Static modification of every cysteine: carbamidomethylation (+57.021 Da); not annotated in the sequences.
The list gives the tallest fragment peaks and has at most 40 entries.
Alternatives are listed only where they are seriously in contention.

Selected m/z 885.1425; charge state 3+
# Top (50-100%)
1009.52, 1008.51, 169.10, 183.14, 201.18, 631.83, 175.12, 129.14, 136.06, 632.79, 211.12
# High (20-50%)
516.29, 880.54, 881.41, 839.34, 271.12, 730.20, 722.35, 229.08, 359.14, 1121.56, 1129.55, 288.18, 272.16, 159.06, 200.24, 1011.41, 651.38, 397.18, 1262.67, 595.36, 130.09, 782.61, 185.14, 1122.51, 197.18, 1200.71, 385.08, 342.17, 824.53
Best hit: GVLMGGVPGVAPAEVVVIGAGTAGYNAAR - 0.90
Mods: none
Error: -0.0 ppm
Share of listed intensity explained: 27%
Cleavages seen: 7 of 28
Protein: Alanine dehydrogenase (ald, A0QVQ8)
Residues the ladder does not order: G1-V17, G19-A20, G21-T22, G24-N26
Fragment assignments: a2 = 129.14, imm. Y = 136.06, y3^2 = 159.06, y1 = 175.12, y6 = 651.38, y7 = 722.35, y9 = 880.54, y11 = 1008.51, y12 = 1121.56, y12 iso1 = 1122.51

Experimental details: Material from Mycolicibacterium smegmatis was analysed. Experimental condition: material: whole cells; medium: Middlebrook 7H9; time: mid-exponential phase (OD600 0.8); genotype: nagA deletion mutant. Protease used: trypsin. The mass spectrometer was Orbitrap Fusion. Fragment m/z values are accurate only to about 0.5.